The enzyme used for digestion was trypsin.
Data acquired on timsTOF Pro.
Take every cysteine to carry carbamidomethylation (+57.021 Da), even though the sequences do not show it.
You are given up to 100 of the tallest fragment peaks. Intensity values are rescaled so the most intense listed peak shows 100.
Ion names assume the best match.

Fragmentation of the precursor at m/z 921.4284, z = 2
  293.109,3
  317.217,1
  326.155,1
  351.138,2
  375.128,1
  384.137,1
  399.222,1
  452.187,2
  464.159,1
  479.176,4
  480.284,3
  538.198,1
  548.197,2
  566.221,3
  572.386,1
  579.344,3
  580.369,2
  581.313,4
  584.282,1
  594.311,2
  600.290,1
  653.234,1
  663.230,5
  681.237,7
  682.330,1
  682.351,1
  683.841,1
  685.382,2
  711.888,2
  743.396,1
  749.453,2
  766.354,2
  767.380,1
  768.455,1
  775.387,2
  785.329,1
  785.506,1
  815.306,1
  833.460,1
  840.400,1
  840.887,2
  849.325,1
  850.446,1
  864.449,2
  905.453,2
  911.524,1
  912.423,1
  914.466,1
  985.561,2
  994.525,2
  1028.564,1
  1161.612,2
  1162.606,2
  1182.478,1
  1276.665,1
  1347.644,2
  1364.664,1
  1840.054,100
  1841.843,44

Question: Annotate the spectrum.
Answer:
317.217 y(3)
480.284 y(4)
579.344 y(5)
749.453 y(7)
1161.612 y(11)
581.313 y(11)++
1276.665 y(12)
682.330 y(13)++
775.387 y(15)++
293.109 b(2)
479.176 b(4)
566.221 b(5)
681.237 b(6)
849.325 b(8)
766.354 y(15)-H2O++
548.197 b(5)-H2O
663.230 b(6)-H2O
912.423 p-H2O++
1841.843 p
1162.606 y(11) 13C

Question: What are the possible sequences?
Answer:
- YEGESDPADEAVVYGIK: confident

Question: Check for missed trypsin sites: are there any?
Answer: No site was missed.

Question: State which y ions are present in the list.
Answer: y3, y4, y5, y7, y11, y12, y13 and y15.